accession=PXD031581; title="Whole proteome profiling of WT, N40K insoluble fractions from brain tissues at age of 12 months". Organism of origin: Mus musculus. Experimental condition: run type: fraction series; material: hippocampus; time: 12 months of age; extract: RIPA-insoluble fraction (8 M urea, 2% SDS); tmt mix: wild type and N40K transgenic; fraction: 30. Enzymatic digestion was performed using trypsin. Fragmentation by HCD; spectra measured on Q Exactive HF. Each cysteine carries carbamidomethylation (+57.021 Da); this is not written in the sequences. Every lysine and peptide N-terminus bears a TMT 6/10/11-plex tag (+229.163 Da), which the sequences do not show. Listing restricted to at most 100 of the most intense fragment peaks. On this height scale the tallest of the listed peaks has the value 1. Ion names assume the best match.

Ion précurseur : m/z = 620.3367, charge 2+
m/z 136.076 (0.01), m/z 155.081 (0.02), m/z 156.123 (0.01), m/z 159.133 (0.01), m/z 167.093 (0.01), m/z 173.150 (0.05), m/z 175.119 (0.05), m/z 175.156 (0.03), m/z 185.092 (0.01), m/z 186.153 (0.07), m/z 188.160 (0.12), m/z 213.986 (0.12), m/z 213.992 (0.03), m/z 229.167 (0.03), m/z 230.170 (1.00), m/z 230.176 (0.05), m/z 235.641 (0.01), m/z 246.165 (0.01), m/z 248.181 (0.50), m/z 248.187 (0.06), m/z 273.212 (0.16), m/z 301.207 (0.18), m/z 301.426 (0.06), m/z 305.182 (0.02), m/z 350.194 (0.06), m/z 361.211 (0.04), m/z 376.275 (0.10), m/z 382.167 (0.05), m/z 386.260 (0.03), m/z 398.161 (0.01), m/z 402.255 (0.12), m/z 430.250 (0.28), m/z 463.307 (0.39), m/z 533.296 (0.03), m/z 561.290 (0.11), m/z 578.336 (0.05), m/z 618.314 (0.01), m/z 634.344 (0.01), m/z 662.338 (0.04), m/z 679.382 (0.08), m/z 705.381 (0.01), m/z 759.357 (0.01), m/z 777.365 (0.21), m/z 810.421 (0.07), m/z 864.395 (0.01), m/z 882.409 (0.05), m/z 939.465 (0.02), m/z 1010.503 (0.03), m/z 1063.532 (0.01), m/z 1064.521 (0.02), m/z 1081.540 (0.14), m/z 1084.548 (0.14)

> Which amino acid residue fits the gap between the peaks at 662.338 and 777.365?
The gap equals 115.027 and corresponds to aspartate (D), which has a residue mass of 115.027.

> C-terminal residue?
Lysine, written K.

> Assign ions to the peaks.
376.275 -> y1 +K, 463.307 -> y2 +S, 578.336 -> y3 +D, 679.382 -> y4 +T, 810.421 -> y5 +M, 939.465 -> y6 +E, 301.207 -> b1 +A, 430.250 -> b2 +E, 561.290 -> b3 +M, 662.338 -> b4 +T, 777.365 -> b5 +D, 864.395 -> b6 +S, 759.357 -> b5-H2O, 273.212 -> a1, 402.255 -> a2, 533.296 -> a3, 634.344 -> a4, 230.170 -> cleaved tag

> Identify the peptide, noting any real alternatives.
AEMTDSK [99%]